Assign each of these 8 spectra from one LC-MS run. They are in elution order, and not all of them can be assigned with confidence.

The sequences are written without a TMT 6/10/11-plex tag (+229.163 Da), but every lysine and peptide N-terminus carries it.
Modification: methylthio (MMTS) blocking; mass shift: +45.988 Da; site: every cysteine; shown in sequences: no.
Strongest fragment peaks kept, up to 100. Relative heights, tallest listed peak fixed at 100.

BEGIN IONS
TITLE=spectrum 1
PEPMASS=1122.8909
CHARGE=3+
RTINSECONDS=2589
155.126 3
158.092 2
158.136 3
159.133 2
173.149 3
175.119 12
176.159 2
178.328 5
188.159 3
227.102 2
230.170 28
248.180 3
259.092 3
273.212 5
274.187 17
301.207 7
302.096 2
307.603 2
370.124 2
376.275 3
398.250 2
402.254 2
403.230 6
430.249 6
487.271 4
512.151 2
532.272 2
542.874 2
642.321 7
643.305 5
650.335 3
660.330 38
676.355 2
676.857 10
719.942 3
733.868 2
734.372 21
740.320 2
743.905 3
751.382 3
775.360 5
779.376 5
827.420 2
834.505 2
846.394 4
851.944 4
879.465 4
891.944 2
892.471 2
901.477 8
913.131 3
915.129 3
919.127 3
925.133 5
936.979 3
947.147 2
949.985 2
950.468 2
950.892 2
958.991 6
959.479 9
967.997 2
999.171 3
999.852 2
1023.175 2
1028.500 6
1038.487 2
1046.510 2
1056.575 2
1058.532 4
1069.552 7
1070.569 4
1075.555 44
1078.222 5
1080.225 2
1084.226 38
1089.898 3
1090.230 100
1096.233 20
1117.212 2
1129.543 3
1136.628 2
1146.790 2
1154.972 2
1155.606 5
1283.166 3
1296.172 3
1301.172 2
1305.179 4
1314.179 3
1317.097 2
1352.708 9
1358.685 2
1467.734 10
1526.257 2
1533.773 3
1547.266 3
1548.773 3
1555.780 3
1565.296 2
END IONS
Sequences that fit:
* AEGYEKTDDVSEKTS[+79.9663]LADQEEVR: 0.50
* AEGYEKTDDVSEKT[+79.9663]SLADQEEVR: 0.50
Interpreted peaks, assuming the first:
175.119,y1
274.187,y2
403.230,y3
532.272,y4
660.330,y5
775.360,y6
846.394,y7
959.479,y8
950.468,y14++
301.207,b1
430.249,b2
487.271,b3
650.335,b4
779.376,b5
1136.628,b6
1352.708,b8
676.857,b8++
1467.734,b9
734.372,b9++
827.420,b11++
891.944,b12++
1070.569,b13++
158.092,y1-NH3
642.321,y5-H2O
643.305,y5-NH3
1028.500,y9-H3PO4
1129.543,y10-H3PO4
743.905,y11-H3PO4++
851.944,y13-H3PO4++
901.477,y14-H3PO4++
958.991,y15-H3PO4++
1155.606,b15-H3PO4++
1305.179,b18-H3PO4++
273.212,a1
402.254,a2
751.382,a5
1090.230,prec-H3PO4+++
1117.212,prec-NH3+++
259.092,internal EE
230.170,intact tag

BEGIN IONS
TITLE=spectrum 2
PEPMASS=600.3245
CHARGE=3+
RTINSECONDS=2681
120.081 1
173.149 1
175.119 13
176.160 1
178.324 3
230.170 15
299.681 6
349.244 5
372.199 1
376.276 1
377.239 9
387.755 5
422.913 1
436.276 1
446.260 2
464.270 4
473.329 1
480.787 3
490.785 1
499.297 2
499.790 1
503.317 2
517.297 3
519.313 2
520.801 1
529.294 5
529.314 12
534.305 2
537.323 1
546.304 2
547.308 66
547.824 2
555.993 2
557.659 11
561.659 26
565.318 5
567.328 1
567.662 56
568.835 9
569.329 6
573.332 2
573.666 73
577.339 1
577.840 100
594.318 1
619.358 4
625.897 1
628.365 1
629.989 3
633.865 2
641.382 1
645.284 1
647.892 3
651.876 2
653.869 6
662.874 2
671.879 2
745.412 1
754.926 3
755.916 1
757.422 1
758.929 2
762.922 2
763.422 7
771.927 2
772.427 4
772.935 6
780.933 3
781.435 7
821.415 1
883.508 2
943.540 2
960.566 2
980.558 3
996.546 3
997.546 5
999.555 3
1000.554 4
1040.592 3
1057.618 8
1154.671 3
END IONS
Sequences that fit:
* FST[+79.9663]PPGEKLER: 0.95
Interpreted peaks:
175.119,y1
387.755,y4++
960.566,y6
480.787,y6++
1057.618,y7
529.314,y7++
1154.671,y8
577.840,y8++
377.239,b1
464.270,b2
645.284,b3
943.540,y6-NH3
1040.592,y7-NH3
520.801,y7-NH3++
568.835,y8-H2O++
569.329,y8-NH3++
619.358,y9-H3PO4++
662.874,y10-H3PO4++
446.260,b2-H2O
547.308,b3-H3PO4
349.244,a1
436.276,a2
567.662,prec-H3PO4+++
594.318,prec-H2O+++
641.382,internal PGEK
883.508,internal PGEKLE
120.081,imm F
230.170,intact tag

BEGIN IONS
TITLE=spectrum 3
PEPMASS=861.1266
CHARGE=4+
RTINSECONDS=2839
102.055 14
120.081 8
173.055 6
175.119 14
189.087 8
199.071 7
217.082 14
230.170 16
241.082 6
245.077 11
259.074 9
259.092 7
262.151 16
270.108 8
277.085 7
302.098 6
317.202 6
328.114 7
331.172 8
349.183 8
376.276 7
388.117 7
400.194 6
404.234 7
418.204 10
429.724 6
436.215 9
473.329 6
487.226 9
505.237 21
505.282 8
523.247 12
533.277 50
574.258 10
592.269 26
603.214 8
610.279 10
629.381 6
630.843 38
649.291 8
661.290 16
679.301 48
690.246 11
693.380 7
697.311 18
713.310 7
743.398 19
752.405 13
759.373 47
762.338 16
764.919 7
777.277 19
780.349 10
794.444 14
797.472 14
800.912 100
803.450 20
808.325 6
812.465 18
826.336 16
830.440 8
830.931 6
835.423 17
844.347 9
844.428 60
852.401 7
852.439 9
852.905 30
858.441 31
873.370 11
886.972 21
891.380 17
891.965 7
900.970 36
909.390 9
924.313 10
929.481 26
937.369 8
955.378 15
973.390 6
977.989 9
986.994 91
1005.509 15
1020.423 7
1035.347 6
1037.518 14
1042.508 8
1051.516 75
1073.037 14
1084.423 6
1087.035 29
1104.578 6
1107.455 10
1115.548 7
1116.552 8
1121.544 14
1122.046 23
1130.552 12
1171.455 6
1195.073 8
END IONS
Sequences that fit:
* SSEPEVFVRPQDSIGDEASEEM[+15.9949]SSS[+79.9663]SSSR: 0.30
* SSEPEVFVRPQDSIGDEASEEM[+15.9949]SSSSS[+79.9663]SR: 0.30
* SSEPEVFVRPQDSIGDEASEEM[+15.9949]SSSS[+79.9663]SSR: 0.30
* SSEPEVFVRPQDSIGDEASEEM[+15.9949]SS[+79.9663]SSSSR: 0.05
Interpreted peaks, assuming the first:
175.119,y1
262.151,y2
349.183,y3
436.215,y4
603.214,y5
690.246,y6
777.277,y7
924.313,y8
317.202,b1
404.234,b2
533.277,b3
759.373,b5
858.441,b6
1005.509,b7
1104.578,b8
630.843,b9++
743.398,b11++
800.912,b12++
844.428,b13++
900.970,b14++
929.481,b15++
986.994,b16++
1051.516,b17++
1087.035,b18++
1130.552,b19++
1195.073,b20++
331.172,y3-H2O
418.204,y4-H2O
505.237,y5-H3PO4
592.269,y6-H3PO4
679.301,y7-H3PO4
826.336,y8-H3PO4
955.378,y9-H3PO4
1035.347,y9-H2O
1084.423,y10-H3PO4
1171.455,y11-H3PO4
835.423,b13-H2O++
891.965,b14-H2O++
977.989,b16-H2O++
1042.508,b17-H2O++
1121.544,b19-H2O++
1122.046,b19-NH3++
505.282,a3
173.055,internal GD
189.087,internal SE-CO
199.071,internal SE-H2O
217.082,internal SE
241.082,internal EE-H2O
245.077,internal DE
259.074,internal EM[+15.9949]-H2O
259.092,internal EE
277.085,internal EM[+15.9949]
302.098,internal GDE
102.055,imm E
120.081,imm F
230.170,intact tag

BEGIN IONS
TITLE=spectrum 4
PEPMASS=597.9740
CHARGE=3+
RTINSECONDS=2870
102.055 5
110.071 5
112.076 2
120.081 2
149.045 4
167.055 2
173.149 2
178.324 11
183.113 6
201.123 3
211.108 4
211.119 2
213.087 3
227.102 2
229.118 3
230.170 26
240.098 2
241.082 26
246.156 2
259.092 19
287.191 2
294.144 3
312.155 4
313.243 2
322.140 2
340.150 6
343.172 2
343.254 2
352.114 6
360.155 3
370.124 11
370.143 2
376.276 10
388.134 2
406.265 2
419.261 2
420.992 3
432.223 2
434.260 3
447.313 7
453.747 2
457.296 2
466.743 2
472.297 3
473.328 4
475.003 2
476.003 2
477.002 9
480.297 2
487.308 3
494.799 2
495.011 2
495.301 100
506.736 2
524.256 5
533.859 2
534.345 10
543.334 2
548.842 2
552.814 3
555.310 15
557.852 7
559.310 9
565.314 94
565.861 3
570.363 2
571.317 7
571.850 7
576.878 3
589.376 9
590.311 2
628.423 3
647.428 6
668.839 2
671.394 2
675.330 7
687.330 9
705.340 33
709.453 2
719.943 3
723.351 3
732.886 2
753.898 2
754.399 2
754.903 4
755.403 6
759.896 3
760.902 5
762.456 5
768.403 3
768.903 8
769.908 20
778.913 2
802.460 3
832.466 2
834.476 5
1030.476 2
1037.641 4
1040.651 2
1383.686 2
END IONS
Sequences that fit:
* GFS[+79.9663]SDARDLSAK: 0.50
* GFSS[+79.9663]DARDLSAK: 0.50
Interpreted peaks, assuming the first:
376.276,y1
447.313,y2
534.345,y3
647.428,y4
762.456,y5
495.301,y7++
552.814,y8++
287.191,b1
434.260,b2
590.311,b4-H3PO4
705.340,b5-H3PO4
466.743,b7-H3PO4++
524.256,b8-H3PO4++
406.265,a2
565.314,prec-H3PO4+++
183.113,internal LS-H2O
201.123,internal LS
229.118,internal DL
343.172,internal DAR
120.081,imm F
230.170,intact tag

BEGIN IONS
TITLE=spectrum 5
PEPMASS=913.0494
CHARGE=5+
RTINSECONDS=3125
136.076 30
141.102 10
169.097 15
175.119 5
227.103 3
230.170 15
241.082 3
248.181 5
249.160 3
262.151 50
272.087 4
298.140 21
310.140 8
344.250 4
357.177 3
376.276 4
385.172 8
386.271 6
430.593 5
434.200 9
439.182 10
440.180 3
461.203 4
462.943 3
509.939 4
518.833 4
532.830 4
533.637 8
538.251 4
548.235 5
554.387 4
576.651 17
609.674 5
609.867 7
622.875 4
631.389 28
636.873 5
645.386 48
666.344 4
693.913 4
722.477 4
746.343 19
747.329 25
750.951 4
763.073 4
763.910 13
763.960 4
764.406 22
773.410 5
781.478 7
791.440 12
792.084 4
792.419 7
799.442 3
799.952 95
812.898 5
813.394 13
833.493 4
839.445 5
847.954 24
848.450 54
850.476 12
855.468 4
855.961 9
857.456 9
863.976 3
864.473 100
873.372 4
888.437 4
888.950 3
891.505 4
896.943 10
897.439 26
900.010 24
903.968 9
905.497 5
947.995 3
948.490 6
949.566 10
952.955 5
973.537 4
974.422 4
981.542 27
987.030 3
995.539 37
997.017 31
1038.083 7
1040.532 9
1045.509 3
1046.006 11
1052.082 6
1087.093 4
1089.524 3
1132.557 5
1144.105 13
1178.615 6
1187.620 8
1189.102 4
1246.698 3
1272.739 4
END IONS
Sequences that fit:
* RGPARPSLPGAPPDEVYLS[+79.9663]DSPAEPAPVKTGS[+79.9663]PSQGDSR: 0.50
* RGPARPSLPGAPPDEVYLSDS[+79.9663]PAEPAPVKTGS[+79.9663]PSQGDSR: 0.30
* RGPARPSLPGAPPDEVYLS[+79.9663]DSPAEPAPVKT[+79.9663]GSPSQGDSR: 0.10
* RGPARPSLPGAPPDEVYLSDS[+79.9663]PAEPAPVKT[+79.9663]GSPSQGDSR: 0.05
Interpreted peaks, assuming the first:
175.119,y1
262.151,y2
434.200,y4
746.343,y7
812.898,y13++
896.943,y15++
1045.509,y18++
386.271,b1
532.830,b8++
609.867,b10++
645.386,b11++
430.593,b11+++
693.913,b12++
462.943,b12+++
799.952,b14++
533.637,b14+++
864.473,b15++
576.651,b15+++
609.674,b16+++
995.539,b17++
1052.082,b18++
763.910,y13-H3PO4++
847.954,y15-H3PO4++
888.437,y15-NH3++
952.955,y16-NH3++
947.995,y17-H3PO4++
1272.739,b11-NH3
636.873,b11-NH3++
791.440,b14-NH3++
855.468,b15-H2O++
855.961,b15-NH3++
905.497,b16-NH3++
987.030,b17-NH3++
1144.105,b20-H3PO4++
1187.620,b21-H3PO4++
141.102,internal PA-CO
169.097,internal PA
227.103,internal EP
298.140,internal PAE
310.140,internal PPD
385.172,internal SPAE
439.182,internal PPDE
538.251,internal PPDEV
554.387,internal PVK
722.477,internal PAPVK
136.076,imm Y
230.170,intact tag
764.406,y13-H3PO4++ M+1
948.490,y17-H3PO4++ M+1

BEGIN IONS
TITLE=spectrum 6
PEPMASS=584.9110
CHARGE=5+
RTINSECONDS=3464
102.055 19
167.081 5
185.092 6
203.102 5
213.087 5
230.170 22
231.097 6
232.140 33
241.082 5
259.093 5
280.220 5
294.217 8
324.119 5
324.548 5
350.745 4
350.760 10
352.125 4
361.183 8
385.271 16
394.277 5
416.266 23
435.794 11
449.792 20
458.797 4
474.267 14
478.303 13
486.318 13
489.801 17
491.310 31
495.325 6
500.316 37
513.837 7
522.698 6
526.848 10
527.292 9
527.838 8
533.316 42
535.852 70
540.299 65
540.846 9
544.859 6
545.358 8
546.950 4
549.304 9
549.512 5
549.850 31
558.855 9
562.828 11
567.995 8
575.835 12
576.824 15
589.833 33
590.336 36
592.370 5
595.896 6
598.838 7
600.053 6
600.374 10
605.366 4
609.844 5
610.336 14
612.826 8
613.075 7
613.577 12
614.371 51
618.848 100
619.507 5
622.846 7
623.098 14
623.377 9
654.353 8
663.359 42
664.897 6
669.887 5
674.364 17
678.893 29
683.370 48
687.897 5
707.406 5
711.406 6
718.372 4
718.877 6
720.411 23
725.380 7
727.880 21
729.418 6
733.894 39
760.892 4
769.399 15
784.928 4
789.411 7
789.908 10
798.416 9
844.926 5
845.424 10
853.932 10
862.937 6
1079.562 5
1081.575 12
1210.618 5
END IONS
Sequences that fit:
* KLS[+79.9663]ETVEETEGNSFKLEGR: 0.90
* KLSET[+79.9663]VEETEGNSFKLEGR: 0.10
Interpreted peaks, assuming the first:
232.140,y2
361.183,y3
474.267,y4
416.266,y5++
489.801,y6++
533.316,y7++
590.336,y8++
618.848,y9++
683.370,y10++
733.894,y11++
798.416,y12++
862.937,y13++
294.217,b1++
350.760,b2++
549.304,b5++
598.838,b6++
663.359,b7++
727.880,b8++
609.844,y9-H2O++
610.336,y9-NH3++
674.364,y10-H2O++
725.380,y11-NH3++
789.411,y12-H2O++
789.908,y12-NH3++
853.932,y13-H2O++
385.271,b3-H3PO4++
449.792,b4-H3PO4++
500.316,b5-H3PO4++
540.299,b5-H2O++
549.850,b6-H3PO4++
589.833,b6-H2O++
614.371,b7-H3PO4++
654.353,b7-H2O++
678.893,b8-H3PO4++
718.877,b8-H2O++
729.418,b9-H3PO4++
769.399,b9-H2O++
203.102,internal ET-CO
213.087,internal ET-H2O
231.097,internal ET
241.082,internal EE-H2O
259.093,internal EE
592.370,internal SFK
102.055,imm E
230.170,intact tag

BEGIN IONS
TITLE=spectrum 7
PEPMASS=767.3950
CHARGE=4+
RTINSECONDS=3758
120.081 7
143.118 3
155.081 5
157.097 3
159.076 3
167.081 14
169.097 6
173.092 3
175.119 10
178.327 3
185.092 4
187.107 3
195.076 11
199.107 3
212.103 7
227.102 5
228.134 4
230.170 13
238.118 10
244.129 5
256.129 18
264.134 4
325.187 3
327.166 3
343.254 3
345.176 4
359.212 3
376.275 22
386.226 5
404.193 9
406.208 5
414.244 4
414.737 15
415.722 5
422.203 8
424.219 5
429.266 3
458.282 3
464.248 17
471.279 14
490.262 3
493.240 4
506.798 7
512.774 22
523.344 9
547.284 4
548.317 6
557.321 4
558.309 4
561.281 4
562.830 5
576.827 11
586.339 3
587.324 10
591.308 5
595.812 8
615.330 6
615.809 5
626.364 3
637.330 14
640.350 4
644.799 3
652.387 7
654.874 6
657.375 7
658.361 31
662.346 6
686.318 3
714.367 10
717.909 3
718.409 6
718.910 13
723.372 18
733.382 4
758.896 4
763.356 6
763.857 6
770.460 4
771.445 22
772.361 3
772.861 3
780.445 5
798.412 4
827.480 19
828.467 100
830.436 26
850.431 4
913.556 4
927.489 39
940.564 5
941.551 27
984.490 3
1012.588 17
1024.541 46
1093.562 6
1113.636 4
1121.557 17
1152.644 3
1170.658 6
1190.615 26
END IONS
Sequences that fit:
* QVEALGLATGVSPAPGTPS[+79.9663]PPPAATVTDR: 0.90
Interpreted peaks:
175.119,y1
490.262,y4
591.308,y5
662.346,y6
733.382,y7
830.436,y8
415.722,y8++
927.489,y9
464.248,y9++
1024.541,y10
512.774,y10++
644.799,y12++
772.361,y15++
586.339,b3
657.375,b4
770.460,b5
827.480,b6
940.564,b7
1093.562,y11-H3PO4
547.284,y11-H3PO4++
1190.615,y12-H3PO4
595.812,y12-H3PO4++
686.318,y13-H2O++
723.372,y15-H3PO4++
763.356,y15-H2O++
758.896,y16-H3PO4++
640.350,b4-NH3
1152.644,b10-NH3
238.118,internal SPA-H2O
244.129,internal GVS
256.129,internal SPA
327.166,internal APGT
345.176,internal TGVS
424.219,internal PAPGT
230.170,intact tag
763.857,y15-H2O++ M+1
772.861,y15++ M+1

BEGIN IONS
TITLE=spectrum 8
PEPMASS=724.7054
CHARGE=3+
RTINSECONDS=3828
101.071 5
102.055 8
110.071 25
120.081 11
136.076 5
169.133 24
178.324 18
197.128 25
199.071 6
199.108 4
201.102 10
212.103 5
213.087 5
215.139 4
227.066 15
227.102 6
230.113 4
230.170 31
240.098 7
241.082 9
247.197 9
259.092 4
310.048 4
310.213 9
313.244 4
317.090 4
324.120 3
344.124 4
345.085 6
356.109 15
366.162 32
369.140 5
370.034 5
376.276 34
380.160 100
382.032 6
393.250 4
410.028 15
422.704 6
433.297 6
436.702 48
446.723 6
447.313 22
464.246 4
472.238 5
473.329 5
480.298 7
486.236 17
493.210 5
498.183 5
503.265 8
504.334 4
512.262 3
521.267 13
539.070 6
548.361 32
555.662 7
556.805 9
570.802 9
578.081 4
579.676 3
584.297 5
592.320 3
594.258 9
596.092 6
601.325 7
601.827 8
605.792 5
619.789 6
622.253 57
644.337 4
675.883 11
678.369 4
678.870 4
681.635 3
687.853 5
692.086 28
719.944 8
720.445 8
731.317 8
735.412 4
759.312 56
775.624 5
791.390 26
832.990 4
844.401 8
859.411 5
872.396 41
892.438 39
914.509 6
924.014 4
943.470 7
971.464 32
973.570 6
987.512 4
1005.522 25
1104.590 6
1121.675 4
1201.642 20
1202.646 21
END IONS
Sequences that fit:
* CNEHLVPVLTY[+79.9663]TAK: 0.99
Interpreted peaks:
376.276,y1
447.313,y2
548.361,y3
791.390,y4
892.438,y5
446.723,y5++
1005.522,y6
503.265,y6++
1104.590,y7
1201.642,y8
601.325,y8++
493.210,b2
622.253,b3
759.312,b4
380.160,b4++
872.396,b5
436.702,b5++
971.464,b6
486.236,b6++
584.297,b8++
987.512,y6-H2O
592.320,y8-H2O++
594.258,a3
731.317,a4
844.401,a5
943.470,a6
169.133,internal VP-CO
197.128,internal VP
215.139,internal LT
310.213,internal LVP
317.090,internal TY[+79.9663]-CO
345.085,internal TY[+79.9663]
102.055,imm E
110.071,imm H
136.076,imm Y
230.170,intact tag
601.827,y8++ M+1
1202.646,y8 M+1

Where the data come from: The biological source of the sample is Mus musculus. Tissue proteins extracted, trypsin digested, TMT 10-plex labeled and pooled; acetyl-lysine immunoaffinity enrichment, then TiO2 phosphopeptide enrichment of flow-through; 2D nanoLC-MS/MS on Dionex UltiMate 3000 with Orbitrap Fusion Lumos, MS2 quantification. Sample details: strain: C57BL/6J; material: quadriceps muscle; extract: TiO2 phosphopeptide enrichment (acetyl-lysine flow-through); sex: male; mixed groups: young, aged, aged + Corylin, pooled reference. Digestion: trypsin. Recorded on Orbitrap Fusion Lumos.